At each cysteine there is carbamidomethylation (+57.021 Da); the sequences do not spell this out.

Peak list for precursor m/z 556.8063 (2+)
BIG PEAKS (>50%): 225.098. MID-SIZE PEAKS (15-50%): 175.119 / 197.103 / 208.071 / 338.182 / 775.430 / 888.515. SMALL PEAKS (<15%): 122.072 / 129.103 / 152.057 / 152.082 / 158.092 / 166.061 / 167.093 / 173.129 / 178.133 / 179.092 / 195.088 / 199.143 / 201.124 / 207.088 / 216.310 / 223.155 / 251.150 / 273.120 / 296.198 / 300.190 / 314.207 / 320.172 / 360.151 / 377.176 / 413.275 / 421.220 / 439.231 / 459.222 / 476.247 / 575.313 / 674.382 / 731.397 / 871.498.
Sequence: SHITVVVSDR
Confidence in the match: 99%
Elemental formula: C47H81N15O16
Theoretical neutral mass: 1111.5986 Da
Explained intensity: 81%
Bonds covered: 7 of 9
Protein's organism: Proteus mirabilis
Neutral mass: 1111.598 Da
Specificity: one end was not made by the enzyme
Order taken from the database: S1-H2, S8-D9
Labelled peaks: 158.092 (y1-NH3); 173.129 (internal TV-CO); 175.119 (y1); 197.103 (a2); 199.143 (internal VV); 201.124 (internal TV); 207.088 (b2-H2O); 223.155 (internal HI-CO); 225.098 (b2); 251.150 (internal HI); 273.120 (y2-NH3); 296.198 (internal ITV-H2O); 300.190 (internal TVV); 314.207 (internal ITV); 320.172 (b3-H2O); 338.182 (b3); 360.151 (y3-NH3); 377.176 (y3); 413.275 (internal ITVV); 421.220 (b4-H2O); 439.231 (b4); 459.222 (y4-NH3); 476.247 (y4); 575.313 (y5); 674.382 (y6); 775.430 (y7); 888.515 (y8)

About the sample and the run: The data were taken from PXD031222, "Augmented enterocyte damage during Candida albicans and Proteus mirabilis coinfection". Organisms in this study: Candida albicans and Proteus mirabilis HI4320. Sample details: strain: HI4320; medium: KBM cell culture medium; treatment: none (unconditioned medium); time: 5 h. Protease used: trypsin. The data come from Q Exactive HF.